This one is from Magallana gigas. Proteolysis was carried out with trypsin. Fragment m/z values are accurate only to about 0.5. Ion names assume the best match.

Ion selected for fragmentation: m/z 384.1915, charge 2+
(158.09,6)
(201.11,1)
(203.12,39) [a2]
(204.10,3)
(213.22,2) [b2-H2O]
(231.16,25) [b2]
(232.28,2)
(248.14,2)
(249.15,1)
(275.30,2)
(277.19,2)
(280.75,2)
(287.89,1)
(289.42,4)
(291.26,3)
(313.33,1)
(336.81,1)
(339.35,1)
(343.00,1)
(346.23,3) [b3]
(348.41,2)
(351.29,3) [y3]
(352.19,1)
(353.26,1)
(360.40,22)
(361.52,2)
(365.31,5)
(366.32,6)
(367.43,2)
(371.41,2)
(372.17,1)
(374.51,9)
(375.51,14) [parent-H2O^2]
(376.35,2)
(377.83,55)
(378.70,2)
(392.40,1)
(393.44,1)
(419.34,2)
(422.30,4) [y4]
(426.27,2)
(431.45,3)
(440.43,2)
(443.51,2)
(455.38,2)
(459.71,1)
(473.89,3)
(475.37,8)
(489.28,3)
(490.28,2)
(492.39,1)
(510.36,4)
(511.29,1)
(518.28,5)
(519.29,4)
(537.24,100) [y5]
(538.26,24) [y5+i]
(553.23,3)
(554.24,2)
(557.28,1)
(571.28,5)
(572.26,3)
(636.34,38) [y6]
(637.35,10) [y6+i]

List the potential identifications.
MVDAGFK, probable, 95%

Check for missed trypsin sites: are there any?
No missed sites.

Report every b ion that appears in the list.
b2 and b3.